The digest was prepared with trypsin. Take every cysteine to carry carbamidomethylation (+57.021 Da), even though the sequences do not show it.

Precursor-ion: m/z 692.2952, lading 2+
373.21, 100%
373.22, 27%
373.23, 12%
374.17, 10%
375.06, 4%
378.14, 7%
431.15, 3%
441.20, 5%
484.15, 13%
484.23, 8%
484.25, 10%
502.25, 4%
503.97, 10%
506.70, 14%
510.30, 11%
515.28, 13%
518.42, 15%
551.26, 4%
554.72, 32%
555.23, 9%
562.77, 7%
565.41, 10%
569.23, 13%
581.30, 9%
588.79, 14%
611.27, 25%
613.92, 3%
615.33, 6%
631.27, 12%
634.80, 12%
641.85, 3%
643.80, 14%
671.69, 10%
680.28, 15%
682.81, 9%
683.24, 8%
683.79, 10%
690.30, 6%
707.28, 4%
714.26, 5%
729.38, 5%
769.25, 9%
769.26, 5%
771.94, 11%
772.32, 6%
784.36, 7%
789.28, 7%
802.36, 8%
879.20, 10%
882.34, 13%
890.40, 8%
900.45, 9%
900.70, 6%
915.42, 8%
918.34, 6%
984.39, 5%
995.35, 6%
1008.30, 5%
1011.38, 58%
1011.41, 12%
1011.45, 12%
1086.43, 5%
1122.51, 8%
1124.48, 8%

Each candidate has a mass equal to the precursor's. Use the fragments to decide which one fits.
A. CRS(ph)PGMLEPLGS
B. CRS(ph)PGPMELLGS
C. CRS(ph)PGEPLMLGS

Answer: A

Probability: 99%
Marked peaks:
373.21 → y4
1011.38 → b8
554.72 → b9++
611.27 → b10++
882.34 → b7
484.15 → b3
374.17 → int. MLE
484.25 → y5-H2O
900.45 → y9
769.25 → b6
784.36 → b7-H3PO4
615.33 → y6
502.25 → y5